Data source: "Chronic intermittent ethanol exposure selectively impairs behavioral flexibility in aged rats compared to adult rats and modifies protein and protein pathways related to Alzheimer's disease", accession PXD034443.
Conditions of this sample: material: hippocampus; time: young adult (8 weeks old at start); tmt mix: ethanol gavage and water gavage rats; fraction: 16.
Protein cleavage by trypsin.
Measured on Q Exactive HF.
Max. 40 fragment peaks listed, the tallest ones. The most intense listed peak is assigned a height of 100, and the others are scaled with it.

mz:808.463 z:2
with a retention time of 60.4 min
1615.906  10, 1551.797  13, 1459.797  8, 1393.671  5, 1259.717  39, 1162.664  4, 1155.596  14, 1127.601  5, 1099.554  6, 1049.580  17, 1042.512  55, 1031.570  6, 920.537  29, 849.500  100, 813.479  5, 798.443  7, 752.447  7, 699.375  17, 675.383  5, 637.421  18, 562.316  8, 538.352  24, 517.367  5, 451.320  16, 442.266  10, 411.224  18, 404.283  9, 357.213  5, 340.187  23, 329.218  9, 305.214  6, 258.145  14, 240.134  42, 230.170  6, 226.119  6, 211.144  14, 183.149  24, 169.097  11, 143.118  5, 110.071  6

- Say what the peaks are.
  b2-H2O 169.097
int PI-CO 183.149
int PI 211.144
b3-H2O 240.134
b3 258.145
tag ion 305.214
a4 329.218
int PIE 340.187
b4 357.213
int PIEA 411.224
y1 451.320
y2 538.352
y3 637.421
y4 752.447
y5 849.500
y6 920.537
y7-H2O 1031.570
y7 1049.580
y8 1162.664
y9 1259.717

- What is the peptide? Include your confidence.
  VSAVPIEAPDVSK[+304.2071]
Posterior probability: 0.99

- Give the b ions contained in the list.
  b3 and b4.

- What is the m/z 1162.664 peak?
  Assignment for m/z 1162.664: y8, i.e. the last 8 residues (IEAPDVSK), charge 1+.

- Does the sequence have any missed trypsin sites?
  None.

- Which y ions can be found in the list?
  y1, y2, y3, y4, y5, y6, y7, y8 and y9.